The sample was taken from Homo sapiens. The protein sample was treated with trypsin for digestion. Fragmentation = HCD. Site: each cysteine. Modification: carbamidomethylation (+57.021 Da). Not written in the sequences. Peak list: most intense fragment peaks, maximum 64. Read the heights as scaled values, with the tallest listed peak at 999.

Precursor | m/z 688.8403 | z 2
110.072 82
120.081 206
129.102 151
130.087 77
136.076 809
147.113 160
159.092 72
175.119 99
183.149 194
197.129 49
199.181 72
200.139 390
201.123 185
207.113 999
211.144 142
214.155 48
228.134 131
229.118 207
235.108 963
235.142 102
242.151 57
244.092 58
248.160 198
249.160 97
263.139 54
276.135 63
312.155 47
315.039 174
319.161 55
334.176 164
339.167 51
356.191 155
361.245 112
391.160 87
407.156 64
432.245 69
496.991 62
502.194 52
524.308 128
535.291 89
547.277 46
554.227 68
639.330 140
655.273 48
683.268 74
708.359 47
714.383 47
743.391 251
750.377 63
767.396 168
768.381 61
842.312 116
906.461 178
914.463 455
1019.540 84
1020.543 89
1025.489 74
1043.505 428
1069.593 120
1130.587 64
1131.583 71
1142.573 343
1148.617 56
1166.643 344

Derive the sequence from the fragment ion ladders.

Neutral mass 1375.666 Da (precursor m/z 688.8403, 2+).

y ladder from the C-terminus, baseline water + proton = 19.018:
y1 147.113: +128.095 = K
y2 248.160: +101.047 = T
y3 361.245: +113.085 = L/I
y4 524.308: +163.063 = Y
y5 639.330: +115.022 = D
y6 767.396: +128.066 = Q
y7 914.463: +147.067 = F
y8 1043.505: +129.042 = E
y9 1142.573: +99.068 = V
What is left from the last y ion to MH+: 234.10 = maybe A + Y, or F + S, or H + P; order not shown

From the N-terminus, the b series, with one proton (1.007) as its origin:
b2 235.108: +234.101 = maybe A + Y, or F + S, or H + P; order not shown
b3 334.176: +99.068 = V

Partial sequence: (234.101 Da)VEFQDYLTK. L stands for leucine or isoleucine, which have the same mass.

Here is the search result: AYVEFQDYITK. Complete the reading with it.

AY accounts for the 234.101 gap (calc. 234.100).
The peptide's calculated mass is 1375.666 Da.

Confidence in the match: 99%
Peak annotations:
120.081 Imm-F
129.102 y1-18
130.087 y1-17
136.076 Imm-Y
147.113 y1
201.123 internal VE-28
207.113 a2
229.118 internal VE
235.108 b2
235.142 internal YV-28
244.092 internal QD
248.160 y2
263.139 internal YV
276.135 internal FQ
334.176 b3
361.245 y3
391.160 internal FQD
407.156 internal QDY
524.308 y4
554.227 internal FQDY
639.330 y5
767.396 y6
914.463 y7
1025.489 y8-18
1043.505 y8
1142.573 y9